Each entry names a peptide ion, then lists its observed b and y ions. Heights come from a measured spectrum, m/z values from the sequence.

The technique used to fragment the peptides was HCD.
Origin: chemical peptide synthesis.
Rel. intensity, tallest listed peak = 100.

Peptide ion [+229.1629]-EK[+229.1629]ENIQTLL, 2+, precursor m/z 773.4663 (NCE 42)
132.102|2 = y1
245.186|5 = y2
359.213|11 = b1
480.282|100 = b4^2
536.824|36 = b5^2
600.853|50 = b6^2
651.377|7 = b7^2
716.471|3 = b2
845.513|4 = b3
959.556|15 = b4
1072.640|3 = b5
1200.699|2 = b6

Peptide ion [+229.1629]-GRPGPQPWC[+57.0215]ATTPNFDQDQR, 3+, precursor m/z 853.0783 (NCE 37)
175.119|25 = y1
287.192|3 = b1
303.178|100 = y2
347.714|4 = b5^2
411.743|19 = b6^2
443.293|8 = b2
460.269|16 = b7^2
510.231|2 = y8^2
546.263|34 = y4
553.309|13 = b8^2
633.324|24 = b9^2
661.290|5 = y5
668.843|18 = b10^2
694.420|3 = b5
769.890|14 = b12^2
808.358|7 = y6
822.478|14 = b6
875.438|5 = b14^2
922.401|9 = y7
1006.486|6 = b16^2
1019.454|42 = y8
1105.610|3 = b8
1120.502|9 = y9
1128.029|6 = b18^2
1192.058|3 = b19^2
1221.549|11 = y10
1292.587|10 = y11
1452.617|7 = y12

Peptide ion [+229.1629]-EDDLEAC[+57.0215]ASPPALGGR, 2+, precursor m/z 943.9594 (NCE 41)
175.119|24 = y1
232.140|4 = y2
289.162|10 = y3
359.213|18 = b1
402.246|15 = y4
473.283|4 = y5
474.240|35 = b2
570.336|9 = y6
589.267|100 = b3
667.389|39 = y7
702.351|25 = b4
754.421|12 = y8
825.458|8 = y9
831.393|45 = b5
902.430|27 = b6
985.488|8 = y10
1056.526|17 = y11
1062.461|16 = b7
1133.498|8 = b8
1185.568|6 = y12
1220.530|7 = b9
1298.652|16 = y13
1413.679|8 = y14
1528.706|3 = y15
1712.800|2 = b15

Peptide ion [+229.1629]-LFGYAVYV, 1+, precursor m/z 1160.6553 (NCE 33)
281.150|3 = y2
343.254|37 = b1
490.323|26 = b2
547.344|31 = b3
710.407|61 = b4
781.445|100 = b5
880.513|61 = b6
1043.576|20 = b7

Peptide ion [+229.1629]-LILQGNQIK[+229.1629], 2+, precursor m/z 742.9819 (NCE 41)
343.254|100 = b1
376.276|42 = y1
456.338|65 = b2
489.360|20 = y2
569.422|28 = b3
617.418|7 = y3
697.481|12 = b4
731.461|5 = y4
754.502|6 = b5
788.483|16 = y5
868.545|10 = b6
916.541|6 = y6
996.604|6 = b7
1029.625|7 = y7
1109.688|1 = b8
1142.709|3 = y8

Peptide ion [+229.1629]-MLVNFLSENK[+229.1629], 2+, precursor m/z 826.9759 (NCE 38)
361.211|100 = b1
376.276|30 = y1
474.295|85 = b2
490.319|35 = y2
573.363|42 = b3
619.361|13 = y3
687.406|33 = b4
706.393|35 = y4
819.477|19 = y5
834.474|23 = b5
947.559|13 = b6
966.546|11 = y6
1034.591|5 = b7
1080.589|20 = y7
1163.633|4 = b8
1179.657|11 = y8
1277.676|3 = b9
1292.741|7 = y9

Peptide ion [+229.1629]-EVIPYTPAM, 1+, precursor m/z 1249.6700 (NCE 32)
318.148|14 = y3
359.213|18 = b1
419.196|5 = y4
458.281|70 = b2
571.365|100 = b3
668.418|5 = b4
679.312|6 = y6
792.396|2 = y7
831.481|18 = b5
932.529|19 = b6
1100.619|2 = b8